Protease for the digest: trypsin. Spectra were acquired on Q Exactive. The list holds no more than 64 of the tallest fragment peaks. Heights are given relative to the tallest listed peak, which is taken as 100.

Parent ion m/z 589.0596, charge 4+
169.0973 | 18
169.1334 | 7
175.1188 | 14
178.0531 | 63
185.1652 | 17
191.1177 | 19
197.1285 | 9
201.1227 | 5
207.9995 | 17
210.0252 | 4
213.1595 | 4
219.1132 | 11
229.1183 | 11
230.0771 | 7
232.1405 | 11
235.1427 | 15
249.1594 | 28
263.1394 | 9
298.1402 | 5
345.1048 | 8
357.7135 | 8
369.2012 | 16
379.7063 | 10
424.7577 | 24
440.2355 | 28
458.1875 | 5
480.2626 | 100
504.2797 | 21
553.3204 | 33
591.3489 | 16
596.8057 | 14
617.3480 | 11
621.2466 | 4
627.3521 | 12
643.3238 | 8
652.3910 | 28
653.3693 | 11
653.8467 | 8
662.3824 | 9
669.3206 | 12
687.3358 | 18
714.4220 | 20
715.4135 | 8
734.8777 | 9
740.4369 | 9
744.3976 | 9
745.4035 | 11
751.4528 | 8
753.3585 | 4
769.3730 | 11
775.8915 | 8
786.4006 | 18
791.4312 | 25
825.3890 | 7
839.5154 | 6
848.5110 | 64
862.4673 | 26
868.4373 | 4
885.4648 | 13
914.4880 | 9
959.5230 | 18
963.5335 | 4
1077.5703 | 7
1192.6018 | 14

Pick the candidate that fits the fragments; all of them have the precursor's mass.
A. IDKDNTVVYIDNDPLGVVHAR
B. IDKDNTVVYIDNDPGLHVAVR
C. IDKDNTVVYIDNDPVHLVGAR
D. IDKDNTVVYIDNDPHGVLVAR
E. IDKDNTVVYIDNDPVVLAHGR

E, sequence IDKDNTVVYIDNDPVVLAHGR. A count of matched b and y ions gives 14 for A, 14 for B, 15 for C, 14 for D and 19 for E.

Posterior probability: 0.99
Fragment matches:
y1: 175.1188
y2: 232.1405
y3: 369.2012
y4: 440.2355
y5: 553.3204
y6: 652.3910
y7: 751.4528
y8: 848.5110
y8(2+): 424.7577
y9: 963.5335
y10: 1077.5703
y11: 1192.6018
y11(2+): 596.8057
y13(2+): 734.8777
b2: 229.1183
b6: 687.3358
b7: 786.4006
b8: 885.4648
b13(2+): 753.3585
y14-NH3(2+): 775.8915
b6-H2O: 669.3206
b7-NH3: 769.3730
b8-NH3: 868.4373
a2: 201.1227
int(DND): 345.1048
int(IDND): 458.1875